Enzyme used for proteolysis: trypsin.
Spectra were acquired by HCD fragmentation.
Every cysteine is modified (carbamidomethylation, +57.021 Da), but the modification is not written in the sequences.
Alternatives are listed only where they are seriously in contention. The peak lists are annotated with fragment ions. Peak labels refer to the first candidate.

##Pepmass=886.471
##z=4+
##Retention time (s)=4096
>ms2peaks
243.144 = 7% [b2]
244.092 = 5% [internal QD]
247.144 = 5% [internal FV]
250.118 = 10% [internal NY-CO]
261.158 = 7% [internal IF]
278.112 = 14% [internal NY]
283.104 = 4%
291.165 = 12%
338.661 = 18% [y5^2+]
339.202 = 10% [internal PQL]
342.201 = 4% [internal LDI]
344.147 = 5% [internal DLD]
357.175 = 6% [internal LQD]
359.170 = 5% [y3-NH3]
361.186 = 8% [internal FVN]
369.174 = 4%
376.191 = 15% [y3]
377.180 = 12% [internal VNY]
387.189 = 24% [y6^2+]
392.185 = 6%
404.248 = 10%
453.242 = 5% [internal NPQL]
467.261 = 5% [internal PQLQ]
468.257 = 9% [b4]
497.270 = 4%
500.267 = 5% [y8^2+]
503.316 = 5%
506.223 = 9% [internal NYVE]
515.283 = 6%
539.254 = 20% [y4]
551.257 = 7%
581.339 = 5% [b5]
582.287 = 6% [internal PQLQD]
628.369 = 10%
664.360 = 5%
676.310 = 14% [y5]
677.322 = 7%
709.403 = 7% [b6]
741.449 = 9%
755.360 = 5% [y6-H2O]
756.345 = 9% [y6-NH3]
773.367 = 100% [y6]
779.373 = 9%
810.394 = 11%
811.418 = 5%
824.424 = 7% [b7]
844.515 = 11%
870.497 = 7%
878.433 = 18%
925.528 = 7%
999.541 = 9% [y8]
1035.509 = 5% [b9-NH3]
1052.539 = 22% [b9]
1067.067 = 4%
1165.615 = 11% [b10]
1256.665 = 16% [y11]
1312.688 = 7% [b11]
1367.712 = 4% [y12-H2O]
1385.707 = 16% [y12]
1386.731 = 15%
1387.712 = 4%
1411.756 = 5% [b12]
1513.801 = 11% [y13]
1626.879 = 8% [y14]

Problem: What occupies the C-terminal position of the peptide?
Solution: Arginine, written R.

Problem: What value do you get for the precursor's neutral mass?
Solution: Taking the proton mass 1.00728 off the m/z and then multiplying by 4 gives 3541.855 Da.

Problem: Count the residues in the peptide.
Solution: 30 residues.

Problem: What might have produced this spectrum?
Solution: KNPQLQDLDIFVNYVEIKEGSLLLPHYNSR
Confidence: 99%

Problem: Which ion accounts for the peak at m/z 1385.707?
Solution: m/z 1385.707, ion y12, the last 12 residues (EGSLLLPHYNSR), charge 1+.

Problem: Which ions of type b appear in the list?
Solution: b2, b4, b5, b6, b7, b9, b10, b11 and b12.

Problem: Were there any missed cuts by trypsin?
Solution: 2, located after K1 and K18.